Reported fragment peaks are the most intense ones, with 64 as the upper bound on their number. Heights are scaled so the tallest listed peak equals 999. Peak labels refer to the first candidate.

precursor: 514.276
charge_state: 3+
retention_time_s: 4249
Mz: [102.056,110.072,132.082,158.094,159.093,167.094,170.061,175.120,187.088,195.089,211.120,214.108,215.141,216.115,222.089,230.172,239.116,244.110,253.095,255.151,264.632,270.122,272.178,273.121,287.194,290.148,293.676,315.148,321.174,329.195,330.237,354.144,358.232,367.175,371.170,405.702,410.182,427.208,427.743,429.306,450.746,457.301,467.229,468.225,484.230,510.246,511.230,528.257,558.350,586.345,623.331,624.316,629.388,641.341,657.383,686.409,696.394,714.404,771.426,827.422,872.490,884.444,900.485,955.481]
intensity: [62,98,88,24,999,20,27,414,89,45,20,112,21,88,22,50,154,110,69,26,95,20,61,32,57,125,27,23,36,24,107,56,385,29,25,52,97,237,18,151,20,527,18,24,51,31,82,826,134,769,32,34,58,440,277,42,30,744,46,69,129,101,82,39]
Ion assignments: E immonium = 102.056, H immonium = 110.072, y1-17 = 158.094, W immonium = 159.093, y1 = 175.120, internal TH-28 = 211.120, y3^2 = 214.108, internal IT = 215.141, internal GW-28 = 216.115, cleaved tag = 230.172, internal TH = 239.116, internal GW = 244.110, internal HD = 253.095, y4^2 = 264.632, y2-17 = 273.121, b1 = 287.194, y2 = 290.148, internal AGW = 315.148, y5^2 = 321.174, a2 = 330.237, internal THD = 354.144, b2 = 358.232, y6-17^2 = 405.702, y3-17 = 410.182, y3 = 427.208, a3 = 429.306, b3 = 457.301, internal ITHD = 467.229, y4-18 = 510.246, y4-17 = 511.230, y4 = 528.257, a4 = 558.350, b4 = 586.345, y5-18 = 623.331, y5-17 = 624.316, a5 = 629.388, y5 = 641.341, b5 = 657.383, a6 = 686.409, b6-18 = 696.394, b6 = 714.404, y6 = 827.422, a7 = 872.490, y7 = 884.444, b7 = 900.485, y8 = 955.481
Interpretation: [TMT6plex]-GAVEAGWITHDR
Conf.: 0.99
Other possibilities: n/a
Mods: a TMT 6/10/11-plex tag on the N-terminus; Formula: C65[13C]4H106N19[15N]O20; Bond coverage: 11 of 11; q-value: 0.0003; Order taken from the database: none

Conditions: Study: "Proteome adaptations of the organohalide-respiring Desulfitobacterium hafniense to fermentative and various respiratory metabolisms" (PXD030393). The sample material stems from Desulfitobacterium hafniense DCB-2. Recorded for this sample: strain: DCB-2; material: cells; extract: OFF-Gel peptide fraction; fraction: 05. The peptides result from digestion with trypsin. Measured on Orbitrap Fusion Lumos (HCD).